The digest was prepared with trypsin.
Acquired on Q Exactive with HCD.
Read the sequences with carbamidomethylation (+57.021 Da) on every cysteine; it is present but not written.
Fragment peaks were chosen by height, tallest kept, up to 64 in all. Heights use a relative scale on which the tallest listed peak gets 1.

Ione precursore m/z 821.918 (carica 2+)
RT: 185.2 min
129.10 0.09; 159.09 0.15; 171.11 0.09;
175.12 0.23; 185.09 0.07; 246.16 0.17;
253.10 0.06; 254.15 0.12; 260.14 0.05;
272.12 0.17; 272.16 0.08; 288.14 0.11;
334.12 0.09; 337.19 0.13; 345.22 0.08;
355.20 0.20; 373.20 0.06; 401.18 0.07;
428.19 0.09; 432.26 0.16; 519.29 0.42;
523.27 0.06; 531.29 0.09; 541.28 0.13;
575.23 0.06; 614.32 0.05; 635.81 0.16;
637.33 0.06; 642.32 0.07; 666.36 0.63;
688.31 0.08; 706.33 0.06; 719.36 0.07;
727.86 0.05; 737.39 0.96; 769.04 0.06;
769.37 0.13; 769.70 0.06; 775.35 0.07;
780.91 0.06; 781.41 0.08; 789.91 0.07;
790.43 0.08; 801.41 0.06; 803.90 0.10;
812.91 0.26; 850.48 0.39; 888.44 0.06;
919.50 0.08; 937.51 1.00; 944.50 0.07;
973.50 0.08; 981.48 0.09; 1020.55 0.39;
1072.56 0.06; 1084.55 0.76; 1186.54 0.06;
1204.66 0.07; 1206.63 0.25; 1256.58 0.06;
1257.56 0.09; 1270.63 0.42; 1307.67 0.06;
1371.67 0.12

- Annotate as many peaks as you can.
  y1 +R (175.12), y2 +A (246.16), y3 +V (345.22), y4 +S (432.26), y5 +S (519.29), y6 +F (666.36), y7 +A (737.39), y8 +L (850.48), y9 +S (937.51), y10 +M(ox) (1084.55), y11 +W (1270.63), y11(2+) (635.81), y12 +T (1371.67), b2 +IG (171.11), b3 +T (272.16), b4 +T (373.20), y9-H2O (919.50), y10-CH4SO (1020.55), y11-CH4SO (1206.63), y12-CH4SO (1307.67), y13-H2O(2+) (727.86), b3-H2O (254.15), b4-H2O (355.20), b5-H2O (541.28), b6-CH4SO (642.32), b6-H2O (688.31), b7-H2O (775.35), p-CH4SO(2+) (789.91), p-H2O(2+) (812.91), internal TW-CO (260.14), internal TW (288.14), internal WM(ox) (334.12), Imm-W (159.09)

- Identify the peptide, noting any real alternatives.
  1. IGTTWM(ox)SLAFSSVAR (near certain, 99%)